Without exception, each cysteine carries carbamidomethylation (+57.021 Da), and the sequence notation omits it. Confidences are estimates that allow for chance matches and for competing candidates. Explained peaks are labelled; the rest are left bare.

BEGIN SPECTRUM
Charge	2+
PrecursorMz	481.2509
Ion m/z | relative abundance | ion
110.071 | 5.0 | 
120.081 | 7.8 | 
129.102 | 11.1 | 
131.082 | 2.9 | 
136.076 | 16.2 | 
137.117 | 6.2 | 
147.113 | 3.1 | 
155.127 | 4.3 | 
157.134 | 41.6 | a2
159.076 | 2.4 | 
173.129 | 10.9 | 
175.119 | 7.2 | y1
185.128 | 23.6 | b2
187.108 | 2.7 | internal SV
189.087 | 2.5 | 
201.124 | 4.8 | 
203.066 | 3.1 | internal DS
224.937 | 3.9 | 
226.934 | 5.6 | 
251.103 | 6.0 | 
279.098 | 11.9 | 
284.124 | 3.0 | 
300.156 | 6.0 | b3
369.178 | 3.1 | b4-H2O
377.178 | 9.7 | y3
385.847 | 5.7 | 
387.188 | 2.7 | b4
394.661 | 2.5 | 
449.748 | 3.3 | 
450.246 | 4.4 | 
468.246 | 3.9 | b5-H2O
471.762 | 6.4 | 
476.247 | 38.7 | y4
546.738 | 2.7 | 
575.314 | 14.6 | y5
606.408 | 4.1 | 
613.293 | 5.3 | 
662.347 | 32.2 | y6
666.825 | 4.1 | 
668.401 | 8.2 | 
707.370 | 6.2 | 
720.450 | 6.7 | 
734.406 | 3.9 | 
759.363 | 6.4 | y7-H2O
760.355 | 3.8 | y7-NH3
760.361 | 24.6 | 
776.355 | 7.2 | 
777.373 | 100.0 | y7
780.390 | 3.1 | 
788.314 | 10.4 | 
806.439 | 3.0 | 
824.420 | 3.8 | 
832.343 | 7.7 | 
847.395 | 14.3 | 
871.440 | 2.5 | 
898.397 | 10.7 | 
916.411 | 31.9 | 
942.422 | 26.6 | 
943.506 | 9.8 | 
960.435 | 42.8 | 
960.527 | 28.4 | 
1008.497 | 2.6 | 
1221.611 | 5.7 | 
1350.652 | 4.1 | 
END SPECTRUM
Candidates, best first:
- ALDSVVSDR, 99%
Intensity explained: 42%
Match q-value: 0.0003
Species: Homo sapiens
Residues whose order the peaks leave open: A1-L2, S7-D8

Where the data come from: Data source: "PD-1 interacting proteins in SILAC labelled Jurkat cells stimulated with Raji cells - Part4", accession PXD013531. This one is from Homo sapiens. The proteins were cleaved with trypsin. Run on Orbitrap Fusion Lumos. The peak lists were processed by MaxQuant, which moves fragments of known charge to their 1+ m/z.